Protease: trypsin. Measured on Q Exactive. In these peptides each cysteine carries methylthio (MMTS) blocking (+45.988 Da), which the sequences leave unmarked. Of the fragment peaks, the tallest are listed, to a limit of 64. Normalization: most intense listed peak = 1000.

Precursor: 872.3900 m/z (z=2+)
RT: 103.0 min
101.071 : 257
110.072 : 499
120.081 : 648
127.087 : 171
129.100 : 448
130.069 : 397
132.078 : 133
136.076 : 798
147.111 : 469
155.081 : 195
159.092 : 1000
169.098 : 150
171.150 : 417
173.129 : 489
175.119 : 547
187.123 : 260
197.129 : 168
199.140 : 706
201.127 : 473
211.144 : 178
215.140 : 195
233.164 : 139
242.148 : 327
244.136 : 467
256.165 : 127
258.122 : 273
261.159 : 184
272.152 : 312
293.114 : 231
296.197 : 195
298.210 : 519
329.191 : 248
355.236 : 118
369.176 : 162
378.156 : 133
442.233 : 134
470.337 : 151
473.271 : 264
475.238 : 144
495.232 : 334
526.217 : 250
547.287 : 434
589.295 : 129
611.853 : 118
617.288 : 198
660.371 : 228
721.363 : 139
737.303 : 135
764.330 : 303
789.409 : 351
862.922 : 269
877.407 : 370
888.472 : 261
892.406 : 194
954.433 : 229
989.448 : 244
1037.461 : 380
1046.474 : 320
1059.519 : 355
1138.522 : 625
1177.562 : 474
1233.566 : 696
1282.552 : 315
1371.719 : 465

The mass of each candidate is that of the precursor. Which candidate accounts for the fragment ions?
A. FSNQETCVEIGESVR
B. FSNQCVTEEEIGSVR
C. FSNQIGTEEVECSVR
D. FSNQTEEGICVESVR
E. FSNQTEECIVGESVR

A, sequence FSNQETCVEIGESVR. The b and y ion matches total 7 for A, 3 for B, 2 for C, 2 for D and 3 for E.

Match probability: 99%
Peak assignments: imm. F (120.08), y10 (1138.52), y1 (175.12), y5 (547.29), y9 (1037.46), y7 (789.41), y8 (888.47), imm. Q (101.07), y6 (660.37)